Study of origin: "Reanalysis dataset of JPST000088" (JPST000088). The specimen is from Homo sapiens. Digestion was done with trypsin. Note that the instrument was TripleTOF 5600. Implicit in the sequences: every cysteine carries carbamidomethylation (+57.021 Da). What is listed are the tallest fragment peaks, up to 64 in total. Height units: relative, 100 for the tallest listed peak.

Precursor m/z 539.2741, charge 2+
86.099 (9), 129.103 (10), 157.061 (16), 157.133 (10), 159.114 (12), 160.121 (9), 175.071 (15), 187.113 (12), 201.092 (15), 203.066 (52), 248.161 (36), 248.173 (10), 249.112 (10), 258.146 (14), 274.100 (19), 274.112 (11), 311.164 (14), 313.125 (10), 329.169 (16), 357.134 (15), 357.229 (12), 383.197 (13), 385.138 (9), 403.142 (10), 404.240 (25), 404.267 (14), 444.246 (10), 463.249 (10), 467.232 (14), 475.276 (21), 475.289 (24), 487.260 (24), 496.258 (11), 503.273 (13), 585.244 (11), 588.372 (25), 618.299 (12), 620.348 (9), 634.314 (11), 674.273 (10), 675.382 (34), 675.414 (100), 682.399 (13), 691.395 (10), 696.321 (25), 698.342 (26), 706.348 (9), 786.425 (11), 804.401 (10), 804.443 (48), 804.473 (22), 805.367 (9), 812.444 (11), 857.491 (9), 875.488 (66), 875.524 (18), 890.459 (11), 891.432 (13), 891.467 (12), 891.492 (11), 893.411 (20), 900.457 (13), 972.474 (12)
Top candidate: SDAESLAGVTK [confident, 99%]
Formula: C44H76N12O19; Intensity explained: 41%; Bond coverage: 6 of 10; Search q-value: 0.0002; Protein: Tyrosine-protein phosphatase non-receptor type 13 (PTPN13, Q12923); Order not fixed by the main ion series: S1-D2, A7-V9, T10-K11
Matched peaks:
86.099 → imm. L/I
129.103 → y1-18
175.071 → a2
203.066 → b2
248.161 → y2
258.146 → int. GVT
274.100 → b3
385.138 → b4-18
403.142 → b4
475.289 → y5
585.244 → b6-18
588.372 → y6
675.414 → y7
786.425 → y8-18
804.443 → y8
875.488 → y9